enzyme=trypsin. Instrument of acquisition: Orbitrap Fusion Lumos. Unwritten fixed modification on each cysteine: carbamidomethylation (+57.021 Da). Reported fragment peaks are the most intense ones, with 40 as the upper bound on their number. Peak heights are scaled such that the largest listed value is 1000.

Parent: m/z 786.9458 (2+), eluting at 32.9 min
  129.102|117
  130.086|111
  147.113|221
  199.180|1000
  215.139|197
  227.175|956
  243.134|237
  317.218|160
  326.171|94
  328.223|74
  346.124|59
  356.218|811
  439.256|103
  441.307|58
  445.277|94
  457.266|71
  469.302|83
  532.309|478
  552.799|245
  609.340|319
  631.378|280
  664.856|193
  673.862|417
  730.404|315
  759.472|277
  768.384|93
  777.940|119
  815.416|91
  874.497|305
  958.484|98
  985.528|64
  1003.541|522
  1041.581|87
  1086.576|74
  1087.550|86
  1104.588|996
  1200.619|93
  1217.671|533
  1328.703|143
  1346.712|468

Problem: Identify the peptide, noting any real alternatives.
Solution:
- LLELTEDKVSQGIK (99%)

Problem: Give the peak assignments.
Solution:
  129.102 y1-H2O
  130.086 y1-NH3
  147.113 y1
  199.180 a2
  215.139 internal LT
  227.175 b2
  243.134 internal LE
  317.218 y3
  328.223 a3
  346.124 internal TED
  356.218 b3
  441.307 a4
  445.277 y4
  457.266 internal LELT
  469.302 b4
  532.309 y5
  552.799 y10(2+)
  609.340 y11(2+)
  631.378 y6
  664.856 y12-H2O(2+)
  673.862 y12(2+)
  730.404 y13(2+)
  759.472 y7
  777.940 p-H2O(2+)
  874.497 y8
  985.528 y9-H2O
  1003.541 y9
  1041.581 b9
  1086.576 y10-H2O
  1104.588 y10
  1217.671 y11
  1328.703 y12-H2O
  1346.712 y12